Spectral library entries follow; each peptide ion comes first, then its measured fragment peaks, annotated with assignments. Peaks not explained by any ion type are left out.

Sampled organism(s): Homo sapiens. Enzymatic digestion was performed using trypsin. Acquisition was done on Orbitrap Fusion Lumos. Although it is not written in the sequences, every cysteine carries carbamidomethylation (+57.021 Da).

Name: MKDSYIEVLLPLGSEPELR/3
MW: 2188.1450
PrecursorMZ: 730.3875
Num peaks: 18
175.118 6 y(1)
183.149 22 int(LP-CO)
211.144 8 int(LP)
227.102 4 int(EP)
288.203 9 y(2)
497.275 4 y(4)-NH3
499.269 18 y(9)++
514.299 22 y(4)
643.343 3 y(5)
738.355 5 b(6)
787.394 53 y(7)
867.391 15 b(7)
900.476 20 y(8)
966.460 28 b(8)
997.530 100 y(9)
1079.541 23 b(9)
1110.624 7 y(10)
1192.622 7 b(10)
Probability: 99%

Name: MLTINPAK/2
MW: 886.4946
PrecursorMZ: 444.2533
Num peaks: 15
104.052 31 imm M
129.102 39 y(1)-H2O
130.086 12 y(1)-NH3
147.112 38 y(1)
169.097 17 int(PA)
197.128 12 int(LT-H2O)
215.139 12 int(LT)
217.137 100 a(2)
218.149 62 y(2)
245.132 15 b(2)
315.203 53 y(3)
429.247 22 y(4)
542.330 13 y(5)
643.381 69 y(6)
756.464 23 y(7)
Probability: 99%

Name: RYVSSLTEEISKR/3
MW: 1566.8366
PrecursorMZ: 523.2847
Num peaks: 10
136.075 78 imm Y
175.118 25 y(1)
390.245 27 y(3)
503.325 47 y(4)
575.297 26 b(5)-H2O
593.305 55 b(5)
632.366 100 y(5)
706.388 44 b(6)
761.415 41 y(6)
862.466 36 y(7)
Probability: 99%

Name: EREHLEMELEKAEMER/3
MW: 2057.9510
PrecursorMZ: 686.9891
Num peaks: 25
175.119 32 y(1)
240.134 34 int(EK-H2O)
258.146 19 int(EK)
382.193 22 y(6)++
397.694 54 b(6)++
435.204 19 y(3)
463.215 25 b(7)++
503.256 17 y(8)++
527.737 75 b(8)++
552.256 33 b(4)
564.248 33 y(4)
584.279 16 b(9)++
635.286 100 y(5)
665.339 25 b(5)
680.995 25 precursor-H2O+++
681.323 46 precursor-NH3+++
748.366 18 b(12)++
763.381 60 y(6)
794.383 37 b(6)
892.424 63 y(7)
1005.510 35 y(8)
1054.470 48 b(8)
1134.550 16 y(9)
1265.598 20 y(10)
1296.600 38 b(10)
Probability: 98%

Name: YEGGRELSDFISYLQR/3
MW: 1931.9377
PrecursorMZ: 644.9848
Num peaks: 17
175.118 13 y(1)
265.117 27 a(2)
286.150 6 y(2)-NH3
293.112 10 b(2)
303.177 7 y(2)
416.260 15 y(3)
504.227 5 b(9)++
579.323 21 y(4)
666.355 100 y(5)
779.439 24 y(6)
820.921 39 y(14)++
874.408 3 b(8)-H2O
885.440 17 y(15)++
926.507 9 y(7)
1007.439 58 b(9)
1041.534 4 y(8)
1154.507 34 b(10)
Probability: 99%